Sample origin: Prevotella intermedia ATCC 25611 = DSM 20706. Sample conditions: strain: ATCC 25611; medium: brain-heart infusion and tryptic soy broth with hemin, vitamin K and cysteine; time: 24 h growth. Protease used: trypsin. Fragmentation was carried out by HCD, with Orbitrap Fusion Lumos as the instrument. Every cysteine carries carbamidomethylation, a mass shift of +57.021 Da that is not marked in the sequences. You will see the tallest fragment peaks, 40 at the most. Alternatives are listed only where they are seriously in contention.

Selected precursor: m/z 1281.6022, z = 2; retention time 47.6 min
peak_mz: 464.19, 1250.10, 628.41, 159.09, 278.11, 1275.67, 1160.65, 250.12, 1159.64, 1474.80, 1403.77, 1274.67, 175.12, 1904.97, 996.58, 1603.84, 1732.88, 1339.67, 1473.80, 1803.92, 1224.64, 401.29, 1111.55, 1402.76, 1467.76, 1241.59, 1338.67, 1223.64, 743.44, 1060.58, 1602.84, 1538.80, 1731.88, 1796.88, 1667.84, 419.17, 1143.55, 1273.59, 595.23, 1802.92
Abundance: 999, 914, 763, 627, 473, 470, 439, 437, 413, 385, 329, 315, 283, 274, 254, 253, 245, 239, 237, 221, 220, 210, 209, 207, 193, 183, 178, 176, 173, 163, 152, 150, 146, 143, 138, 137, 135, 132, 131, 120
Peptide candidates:
#1 NYWMTAEEAKDYGM(+15.99)IDQVLIR - 0.99
Mods: oxidation on M14 | Share of listed intensity explained: 79% | Bonds covered: 10 of 20 | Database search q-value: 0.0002 | Residues whose order the peaks leave open: N1-Y2, T5-K10, G13-I15, Q17-V18
Assignments:
m/z 159.09: imm(W)
m/z 175.12: y1
m/z 250.12: a2
m/z 278.11: b2
m/z 401.29: y3
m/z 419.17: internal-WMT
m/z 464.19: b3
m/z 595.23: b4
m/z 628.41: y5
m/z 743.44: y6
m/z 996.58: y9-64
m/z 1060.58: y9
m/z 1159.64: y10-64
m/z 1160.65: y10-64 isotope
m/z 1223.64: y10
m/z 1224.64: y10 isotope
m/z 1274.67: y11-64
m/z 1275.67: y11-64 isotope
m/z 1338.67: y11
m/z 1339.67: y11 isotope
m/z 1402.76: y12-64
m/z 1403.77: y12-64 isotope
m/z 1473.80: y13-64
m/z 1474.80: y13-64 isotope
m/z 1602.84: y14-64
m/z 1603.84: y14-64 isotope
m/z 1731.88: y15-64
m/z 1732.88: y15-64 isotope
m/z 1802.92: y16-64
m/z 1803.92: y16-64 isotope